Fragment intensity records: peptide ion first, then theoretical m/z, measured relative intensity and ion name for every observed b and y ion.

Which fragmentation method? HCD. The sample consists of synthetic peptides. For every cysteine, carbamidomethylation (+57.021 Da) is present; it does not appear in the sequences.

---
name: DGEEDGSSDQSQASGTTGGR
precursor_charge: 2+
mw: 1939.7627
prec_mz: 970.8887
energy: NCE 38
peak_mz: [173.0557, 175.1190, 232.1404, 289.1619, 302.0983, 390.2096, 431.1409, 491.2572, 546.1678, 548.2787, 635.3107, 706.3478, 834.4064, 921.4385, 1049.4971, 1164.5239, 1251.5560, 1338.5880, 1395.6095, 1510.6365]
h: [39, 21, 14, 38, 52, 44, 16, 23, 11, 62, 97, 100, 35, 94, 63, 35, 74, 32, 47, 29]
annotation: ["b2", "y1", "y2", "y3", "b3", "y4", "b4", "y5", "b5", "y6", "y7", "y8", "y9", "y10", "y11", "y12", "y13", "y14", "y15", "y16"]

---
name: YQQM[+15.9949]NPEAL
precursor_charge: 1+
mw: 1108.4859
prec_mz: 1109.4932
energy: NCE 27
peak_mz: [292.1292, 332.1816, 420.1878, 429.2344, 543.2773, 567.2231, 681.2661, 690.3127, 778.3188, 818.3713, 907.3615, 978.3986]
h: [28, 4, 47, 76, 34, 61, 100, 23, 7, 24, 29, 56]
annotation: ["b2", "y3", "b3", "y4", "y5", "b4", "b5", "y6", "b6", "y7", "b7", "b8"]

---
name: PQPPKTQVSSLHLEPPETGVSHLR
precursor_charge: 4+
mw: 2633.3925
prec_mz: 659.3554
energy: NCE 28
peak_mz: [175.1190, 213.1346, 226.1186, 256.6506, 288.2030, 323.1714, 334.6956, 385.2194, 425.2619, 434.2385, 491.2599, 498.2671, 512.2939, 514.9473, 546.7935, 547.2983, 611.3624, 622.6634, 650.8541, 668.3839, 675.3531, 707.3961, 736.3862, 769.4315, 771.4167, 771.9174, 803.7677, 846.4539, 898.4741, 929.4945, 933.4915, 995.5269, 1012.5260, 1044.0476, 1092.5796, 1221.6222, 1334.7063]
h: [11, 1, 78, 7, 4, 3, 5, 15, 4, 3, 4, 9, 16, 7, 100, 58, 2, 7, 14, 14, 3, 5, 10, 12, 12, 17, 67, 5, 7, 3, 5, 12, 6, 3, 32, 6, 2]
annotation: ["y1", "y3++", "b2", "y4++", "y2", "b3", "y6++", "y7++", "y3", "b12+++", "y13+++", "y9++", "y4", "b14+++", "y10++", "b15+++", "y5", "b17+++", "b12++", "y6", "b19+++", "b13++", "y13++", "y7", "y21+++", "b14++", "y22+++", "y23+++", "y8", "y17++", "b17++", "y9", "b19++", "y19++", "y10", "y11", "y12"]

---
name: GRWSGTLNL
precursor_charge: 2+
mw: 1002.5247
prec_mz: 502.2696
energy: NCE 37
peak_mz: [132.1019, 214.1299, 246.1448, 487.2412, 544.2626, 645.3104, 758.3944, 872.4373]
h: [58, 11, 20, 14, 27, 100, 48, 34]
annotation: ["y1", "b2", "y2", "b4", "b5", "b6", "b7", "b8"]

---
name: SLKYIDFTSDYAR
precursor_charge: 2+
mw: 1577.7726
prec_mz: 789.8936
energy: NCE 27
peak_mz: [175.1190, 201.1234, 246.1561, 329.2183, 409.2194, 492.2816, 524.2463, 605.3657, 611.2784, 625.7880, 689.8355, 712.3260, 720.3926, 746.3776, 859.3945, 867.4611, 968.5088, 974.4214, 1055.5408, 1087.5055, 1170.5677, 1250.5688, 1378.6637, 1404.6682]
h: [4, 5, 2, 20, 17, 53, 3, 29, 10, 1, 100, 19, 18, 5, 41, 5, 2, 78, 1, 74, 5, 91, 9, 1]
annotation: ["y1", "b2", "y2", "b3", "y3", "b4", "y4", "b5", "y5", "y10++", "y11++", "y6", "b6", "y12++", "y7", "b7", "b8", "y8", "b9", "y9", "b10", "y10", "y11", "b12"]

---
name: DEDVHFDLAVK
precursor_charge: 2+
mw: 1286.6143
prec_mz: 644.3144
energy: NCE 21
peak_mz: [147.1128, 245.0768, 246.1812, 317.2183, 360.1038, 415.2320, 430.3024, 459.1722, 464.7662, 521.7274, 522.2797, 545.3293, 571.2617, 586.8010, 596.2311, 692.3978, 743.2995, 829.4567, 858.3264, 928.5251, 971.4105, 1042.4476, 1141.5160]
h: [59, 22, 27, 13, 84, 38, 57, 33, 80, 10, 97, 20, 3, 93, 53, 66, 15, 100, 40, 11, 11, 33, 43]
annotation: ["y1", "b2", "y2", "y3", "b3", "y7++", "y4", "b4", "y8++", "b9++", "y9++", "y5", "b10++", "y10++", "b5", "y6", "b6", "y7", "b7", "y8", "b8", "b9", "b10"]

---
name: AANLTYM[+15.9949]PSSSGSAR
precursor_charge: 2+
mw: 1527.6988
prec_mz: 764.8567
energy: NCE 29
peak_mz: [143.0815, 175.1190, 246.1561, 257.1244, 333.1881, 370.2085, 390.2096, 448.2005, 471.2562, 477.2416, 529.7322, 564.2736, 580.2560, 634.3195, 636.7981, 651.3057, 693.8195, 748.3584, 781.3549, 895.3938, 1058.4572, 1159.5048, 1272.5889]
h: [3, 2, 1, 29, 1, 10, 3, 2, 9, 4, 2, 3, 1, 4, 3, 3, 2, 100, 7, 32, 33, 32, 4]
annotation: ["b2", "y1", "y2", "b3", "y3", "b4", "y4", "y9++", "b5", "y5", "y10++", "y6", "y11++", "b6", "y12++", "y7", "y13++", "y8", "b7", "y9", "y10", "y11", "y12"]

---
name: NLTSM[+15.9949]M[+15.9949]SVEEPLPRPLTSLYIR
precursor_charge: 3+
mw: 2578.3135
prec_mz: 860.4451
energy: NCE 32
peak_mz: [175.1190, 228.1343, 329.1819, 608.3641, 713.4324, 777.9537, 842.4750, 892.0093, 935.5253, 962.5670, 1009.0430, 1082.5607, 1126.0767, 1146.5662, 1176.6006]
h: [27, 29, 11, 18, 100, 29, 71, 35, 79, 14, 28, 9, 10, 7, 12]
annotation: ["y1", "b2", "b3", "y10++", "y12++", "y13++", "y14++", "y15++", "y16++", "y8", "y17++", "y18++", "y19++", "b20++", "y20++"]

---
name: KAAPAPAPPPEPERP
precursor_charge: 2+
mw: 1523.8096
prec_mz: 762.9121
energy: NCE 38
peak_mz: [116.0706, 200.1394, 271.1765, 272.1717, 368.2292, 411.2112, 439.2664, 459.7376, 498.2671, 536.3191, 607.3562, 724.3624, 821.4152, 918.4680, 989.5051, 1086.5579, 1157.5950, 1254.6477]
h: [11, 9, 24, 21, 14, 41, 26, 66, 53, 10, 17, 33, 30, 100, 20, 82, 16, 38]
annotation: ["y1", "b2", "b3", "y2", "b4", "y7++", "b5", "y8++", "y4", "b6", "b7", "y6", "y7", "y8", "y9", "y10", "y11", "y12"]

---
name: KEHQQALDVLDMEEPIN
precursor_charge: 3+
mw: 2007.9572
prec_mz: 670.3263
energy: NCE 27
peak_mz: [133.0608, 246.1448, 343.1976, 395.2037, 418.2247, 472.2402, 475.7382, 523.2623, 525.2723, 581.8144, 639.3279, 651.3209, 704.8481, 722.3580, 769.3694, 833.8907, 835.4421, 882.4171, 938.9591, 950.4690, 1049.5375, 1162.6215, 1277.6484, 1408.6890]
h: [67, 7, 40, 2, 2, 2, 8, 2, 11, 11, 40, 3, 18, 3, 38, 100, 5, 28, 25, 5, 7, 7, 5, 1]
annotation: ["y1", "y2", "y3", "b3", "b7++", "y4", "b8++", "b4", "b9++", "b10++", "b11++", "b5", "b12++", "b6", "b13++", "b14++", "b7", "b15++", "b16++", "b8", "b9", "b10", "b11", "b12"]